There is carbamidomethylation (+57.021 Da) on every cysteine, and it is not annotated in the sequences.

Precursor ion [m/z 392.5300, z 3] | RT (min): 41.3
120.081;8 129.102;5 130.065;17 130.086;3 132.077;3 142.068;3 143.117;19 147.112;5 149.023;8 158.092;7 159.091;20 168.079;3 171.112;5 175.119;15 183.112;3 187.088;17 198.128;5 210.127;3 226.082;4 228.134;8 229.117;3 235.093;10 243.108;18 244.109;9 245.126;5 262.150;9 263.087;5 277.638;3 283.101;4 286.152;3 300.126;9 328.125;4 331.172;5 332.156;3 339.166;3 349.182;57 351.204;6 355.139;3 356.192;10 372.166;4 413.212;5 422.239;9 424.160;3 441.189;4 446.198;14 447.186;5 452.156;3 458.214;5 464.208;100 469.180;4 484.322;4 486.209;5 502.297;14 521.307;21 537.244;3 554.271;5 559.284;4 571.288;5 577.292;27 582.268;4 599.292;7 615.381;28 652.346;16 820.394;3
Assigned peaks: y1 at 175.12 | y2 at 262.15 | y3 at 349.18 | y4 at 464.21 | y5 at 577.29 | y7 at 820.39 | b2 at 228.13 | b3 at 356.19 | b4 at 413.21 | b5 at 599.29 | y1-NH3 at 158.09 | y2-NH3 at 245.13 | y3-H2O at 331.17 | y3-NH3 at 332.16 | y4-H2O at 446.20 | y4-NH3 at 447.19 | y5-H2O at 559.28 | b3-NH3 at 339.17 | b5-NH3 at 582.27 | int. LD at 229.12 | int. NQ at 243.11 | int. GW at 244.11 | int. QGW at 372.17 | int. NQGW at 486.21 | immonium W at 159.09
Candidate sequences:
  INQGWLDSSR: 0.99
Mods: none
Theoretical neutral mass: 1174.5731 Da
Precursor mass error: -4.2 ppm
Explained intensity: 55%
Cleavages seen: 8 of 9
Protein: Fermitin family homolog 2 (FERMT2, Q96AC1)
Location: 248-257
Organism: Homo sapiens
Measured neutral mass: 1174.568 Da
Order not fixed by the main ion series: I1-N2

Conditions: Taxon: Homo sapiens. The sample was digested using trypsin. The spectra were recorded with HCD fragmentation.